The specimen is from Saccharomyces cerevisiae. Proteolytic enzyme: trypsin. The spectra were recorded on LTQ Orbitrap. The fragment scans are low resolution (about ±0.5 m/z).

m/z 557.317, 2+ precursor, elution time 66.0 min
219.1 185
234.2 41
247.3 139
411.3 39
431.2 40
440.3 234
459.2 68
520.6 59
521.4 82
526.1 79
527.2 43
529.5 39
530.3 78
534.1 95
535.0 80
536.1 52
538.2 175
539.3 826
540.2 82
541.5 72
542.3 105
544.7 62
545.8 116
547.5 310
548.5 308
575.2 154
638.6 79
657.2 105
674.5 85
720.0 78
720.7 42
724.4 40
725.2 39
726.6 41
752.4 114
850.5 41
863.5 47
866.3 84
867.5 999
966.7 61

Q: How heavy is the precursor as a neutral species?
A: Subtract 1.00728 from the m/z and multiply the result by 2: 1112.619 Da.

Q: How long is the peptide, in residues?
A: Its length is 10 residues.

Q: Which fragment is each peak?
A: 440.3 y4 | 539.3 y5 | 638.6 y6 | 752.4 y7 | 867.5 y8 | 966.7 y9 | 247.3 b2 | 575.2 b5 | 674.5 b6 | 521.4 y5-H2O | 850.5 y8-NH3 | 459.2 b4-NH3 | 657.2 b6-NH3 | 219.1 a2 | 540.2 y5 iso1

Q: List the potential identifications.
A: FVDNVVSLSK(+6.02)
Confidence in the match: near certain

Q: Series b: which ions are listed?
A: b2, b5 and b6.

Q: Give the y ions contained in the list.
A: y4, y5, y6, y7, y8 and y9.